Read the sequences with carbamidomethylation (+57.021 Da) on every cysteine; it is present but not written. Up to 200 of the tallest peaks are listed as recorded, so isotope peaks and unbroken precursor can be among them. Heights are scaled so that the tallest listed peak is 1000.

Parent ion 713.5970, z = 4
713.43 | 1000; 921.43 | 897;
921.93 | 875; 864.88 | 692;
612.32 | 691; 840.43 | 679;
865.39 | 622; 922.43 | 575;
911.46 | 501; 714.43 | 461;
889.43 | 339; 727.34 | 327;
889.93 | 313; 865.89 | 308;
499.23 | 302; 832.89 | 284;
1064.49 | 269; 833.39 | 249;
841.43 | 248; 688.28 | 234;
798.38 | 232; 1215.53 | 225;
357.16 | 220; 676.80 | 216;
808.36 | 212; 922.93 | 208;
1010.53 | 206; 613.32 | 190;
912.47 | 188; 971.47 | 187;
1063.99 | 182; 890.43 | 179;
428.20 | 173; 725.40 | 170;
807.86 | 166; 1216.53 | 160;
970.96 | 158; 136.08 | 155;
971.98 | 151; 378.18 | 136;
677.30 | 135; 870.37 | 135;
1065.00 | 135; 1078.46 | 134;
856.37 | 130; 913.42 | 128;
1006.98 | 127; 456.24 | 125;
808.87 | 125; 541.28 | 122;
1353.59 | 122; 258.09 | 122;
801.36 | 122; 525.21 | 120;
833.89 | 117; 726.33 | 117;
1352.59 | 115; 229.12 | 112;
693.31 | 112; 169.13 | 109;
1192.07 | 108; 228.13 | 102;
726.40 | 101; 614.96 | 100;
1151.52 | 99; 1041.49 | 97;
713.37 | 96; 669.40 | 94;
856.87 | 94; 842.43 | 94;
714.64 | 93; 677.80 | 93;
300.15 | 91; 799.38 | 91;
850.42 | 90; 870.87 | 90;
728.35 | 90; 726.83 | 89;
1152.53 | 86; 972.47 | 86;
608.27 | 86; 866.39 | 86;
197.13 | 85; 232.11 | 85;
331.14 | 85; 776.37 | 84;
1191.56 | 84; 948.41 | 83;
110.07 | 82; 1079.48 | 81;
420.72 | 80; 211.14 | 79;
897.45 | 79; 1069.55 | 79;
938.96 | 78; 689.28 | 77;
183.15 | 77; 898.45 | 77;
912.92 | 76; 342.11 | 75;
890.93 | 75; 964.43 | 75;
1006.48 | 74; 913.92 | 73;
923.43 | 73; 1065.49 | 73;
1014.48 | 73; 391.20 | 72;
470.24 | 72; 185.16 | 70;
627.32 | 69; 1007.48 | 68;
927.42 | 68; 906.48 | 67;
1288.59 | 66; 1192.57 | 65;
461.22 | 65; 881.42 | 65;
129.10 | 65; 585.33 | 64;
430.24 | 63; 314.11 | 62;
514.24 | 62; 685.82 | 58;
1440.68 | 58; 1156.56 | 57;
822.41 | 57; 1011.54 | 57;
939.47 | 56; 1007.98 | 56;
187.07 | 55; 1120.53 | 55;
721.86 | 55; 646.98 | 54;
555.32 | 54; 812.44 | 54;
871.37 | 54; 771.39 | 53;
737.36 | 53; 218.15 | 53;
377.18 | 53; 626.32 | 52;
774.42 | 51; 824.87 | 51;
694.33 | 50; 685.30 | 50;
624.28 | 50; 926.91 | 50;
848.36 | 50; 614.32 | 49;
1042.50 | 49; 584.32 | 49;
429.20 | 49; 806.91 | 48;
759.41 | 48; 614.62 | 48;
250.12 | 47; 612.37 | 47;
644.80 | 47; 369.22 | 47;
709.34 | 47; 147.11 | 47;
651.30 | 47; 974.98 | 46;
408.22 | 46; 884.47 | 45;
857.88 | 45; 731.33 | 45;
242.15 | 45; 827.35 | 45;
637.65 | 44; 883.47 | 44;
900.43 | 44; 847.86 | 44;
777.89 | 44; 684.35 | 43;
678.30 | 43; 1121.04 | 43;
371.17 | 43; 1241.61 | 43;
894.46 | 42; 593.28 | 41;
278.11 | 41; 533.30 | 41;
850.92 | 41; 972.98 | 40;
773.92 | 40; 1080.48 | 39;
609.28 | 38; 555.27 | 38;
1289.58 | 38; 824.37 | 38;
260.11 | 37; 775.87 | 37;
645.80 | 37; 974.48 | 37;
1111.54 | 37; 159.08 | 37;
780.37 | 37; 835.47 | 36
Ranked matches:
  IPCVAAIDAVLNYVHHNYLYM[Oxidation]CAK (prob. 0.95)
Mods: oxidation on M21
Elemental formula: C128H195N33O35S3
Theoretical neutral mass: 2850.3655 Da
Precursor mass error: -2.3 ppm
Intensity explained: 73%
Bonds covered: 22 of 23
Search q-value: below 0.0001
Organism: Prevotella intermedia
Precursor neutral mass: 2850.359 Da
Order not shown by the fragments: I1-P2
Identified fragments: 110.07 H immonium, 129.10 y1-H2O+, 136.08 Y immonium, 147.11 y1+, 159.08 DA-CO internal, 183.15 a2+, 187.07 DA internal, 211.14 b2+, 218.15 y2+, 228.13 LN internal, 229.12 ID internal, 232.11 CV-CO internal, 242.15 VAA internal, 250.12 NY-CO internal, 258.09 PC internal, 260.11 CV internal, 278.11 NY internal, 300.15 AID internal, 331.14 CVA internal, 357.16 PCV internal, 371.17 b3+, 377.18 NYV internal, 378.18 y3+, 391.20 LNY internal, 428.20 PCVA internal, 429.20 PCVA internal isotope, 461.22 y4-CH4SO+, 470.24 b4+, 499.23 PCVAA internal, 514.24 NYVH internal, 525.21 y4+, 541.28 b5+, 584.32 a6+, 608.27 y9++, 612.32 b6+, 613.32 b6+ isotope, 614.32 b6+ 2nd isotope, 614.62 y14+++, 614.96 y14+++ isotope, 624.28 y5-CH4SO+, 644.80 y10-CH4SO++, 676.80 y10++, 677.30 y10++ isotope, 677.80 y10++ 2nd isotope, 678.30 y10++ 3rd isotope, 684.35 b18+++, 688.28 y5+, 689.28 y5+ isotope, 694.33 y11-CH4SO++, 709.34 p-NH3++++, 725.40 b7+, 726.33 y11++, 726.40 b7+ isotope, 726.83 y11++ isotope, 775.87 y12-CH4SO++, 801.36 y6+, 807.86 y12++, 808.36 y12++ isotope, 808.87 y12++ 2nd isotope, 822.41 b8-H2O+, 832.89 y13-CH4SO++, 833.39 y13-CH4SO++ isotope, 833.89 y13-CH4SO++ 2nd isotope, 840.43 b8+, 841.43 b8+ isotope, 842.43 b8+ 2nd isotope, 856.37 y13-NH3++, 856.87 y13-NH3++ isotope, 864.88 y13++, 865.39 y13++ isotope, 865.89 y13++ 2nd isotope, 866.39 y13++ 3rd isotope, 883.47 a9+, 884.47 a9+ isotope, 889.43 y14-CH4SO++, 889.93 y14-CH4SO++ isotope, 890.43 y14-CH4SO++ 2nd isotope, 890.93 y14-CH4SO++ 3rd isotope, 900.43 y7-CH4SO+, 911.46 b9+, 912.47 b9+ isotope, 912.92 y14-NH3++, 913.42 y14-NH3++ isotope, 913.92 y14-NH3++ 2nd isotope, 921.43 y14++, 921.93 y14++ isotope, 922.43 y14++ 2nd isotope, 922.93 y14++ 3rd isotope, 938.96 y15-CH4SO++, 964.43 y7+, 970.96 y15++, 971.47 y15++ isotope, 971.98 y15++ 2nd isotope, 972.47 y15++ 3rd isotope, 974.48 y16-CH4SO++, 974.98 y16-CH4SO++ isotope, 1006.48 y16++, 1006.98 y16++ isotope, 1007.48 y16++ 2nd isotope, 1007.98 y16++ 3rd isotope, 1010.53 b10+, 1011.54 b10+ isotope, 1014.48 y8-CH4SO+, 1063.99 y17++, 1064.49 y17++ isotope, 1065.00 y17++ 2nd isotope, 1065.49 y17++ 3rd isotope, 1078.46 y8+, 1079.48 y8+ isotope, 1080.48 y8+ 2nd isotope, 1111.54 y18-H2O++, 1120.53 y18++, 1151.52 y9-CH4SO+, 1152.53 y9-CH4SO+ isotope, 1191.56 y20++, 1192.07 y20++ isotope, 1192.57 y20++ 2nd isotope, 1215.53 y9+, 1216.53 y9+ isotope, 1288.59 y10-CH4SO+, 1352.59 y10+, 1353.59 y10+ isotope

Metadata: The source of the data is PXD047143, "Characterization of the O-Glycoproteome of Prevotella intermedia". The sample was taken from Prevotella intermedia ATCC 25611 = DSM 20706. Experimental condition: strain: ATCC 25611. Digest: trypsin. Acquisition was done on Orbitrap Fusion Lumos.